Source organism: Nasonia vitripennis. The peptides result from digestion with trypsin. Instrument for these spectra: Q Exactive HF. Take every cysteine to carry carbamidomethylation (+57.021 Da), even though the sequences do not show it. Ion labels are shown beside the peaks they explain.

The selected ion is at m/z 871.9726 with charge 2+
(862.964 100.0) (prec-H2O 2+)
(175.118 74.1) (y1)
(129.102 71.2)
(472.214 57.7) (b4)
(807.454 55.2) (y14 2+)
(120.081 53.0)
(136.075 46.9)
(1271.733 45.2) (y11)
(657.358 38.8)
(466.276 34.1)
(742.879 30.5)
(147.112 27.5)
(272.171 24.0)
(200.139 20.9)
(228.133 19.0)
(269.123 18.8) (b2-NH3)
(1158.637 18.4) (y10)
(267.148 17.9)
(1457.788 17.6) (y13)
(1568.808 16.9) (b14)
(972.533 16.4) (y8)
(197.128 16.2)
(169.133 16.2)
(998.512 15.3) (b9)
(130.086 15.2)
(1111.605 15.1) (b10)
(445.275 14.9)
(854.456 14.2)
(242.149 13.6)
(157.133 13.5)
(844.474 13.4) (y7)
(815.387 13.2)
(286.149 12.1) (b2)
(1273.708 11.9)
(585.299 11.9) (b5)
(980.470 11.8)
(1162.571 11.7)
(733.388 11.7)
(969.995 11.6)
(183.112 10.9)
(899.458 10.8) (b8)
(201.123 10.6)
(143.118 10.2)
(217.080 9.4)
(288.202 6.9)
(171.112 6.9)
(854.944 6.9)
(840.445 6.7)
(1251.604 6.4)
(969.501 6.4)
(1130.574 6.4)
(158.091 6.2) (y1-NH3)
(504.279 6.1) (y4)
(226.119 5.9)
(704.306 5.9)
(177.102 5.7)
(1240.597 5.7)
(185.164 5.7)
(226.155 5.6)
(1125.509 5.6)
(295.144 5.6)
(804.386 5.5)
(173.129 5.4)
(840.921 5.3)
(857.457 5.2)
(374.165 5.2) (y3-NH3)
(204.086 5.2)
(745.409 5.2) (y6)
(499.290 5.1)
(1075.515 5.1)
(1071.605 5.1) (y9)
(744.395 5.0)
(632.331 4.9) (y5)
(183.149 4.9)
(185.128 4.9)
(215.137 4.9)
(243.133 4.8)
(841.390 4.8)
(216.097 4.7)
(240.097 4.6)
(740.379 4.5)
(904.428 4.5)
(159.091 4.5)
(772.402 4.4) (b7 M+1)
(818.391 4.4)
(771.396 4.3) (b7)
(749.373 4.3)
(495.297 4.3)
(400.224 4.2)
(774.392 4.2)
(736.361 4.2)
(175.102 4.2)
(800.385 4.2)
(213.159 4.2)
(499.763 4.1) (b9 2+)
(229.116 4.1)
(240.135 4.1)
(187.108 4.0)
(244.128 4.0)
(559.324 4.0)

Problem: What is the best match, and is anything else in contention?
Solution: {"ERADLSVQVIQLSER": "99%"}

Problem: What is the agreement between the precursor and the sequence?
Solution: Calculated m/z: 871.9734; error: -0.9 ppm.

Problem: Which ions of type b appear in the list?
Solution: b2, b4, b5, b7, b8, b9, b10 and b14.

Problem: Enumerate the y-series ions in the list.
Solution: y1, y4, y5, y6, y7, y8, y9, y10, y11, y13 and y14.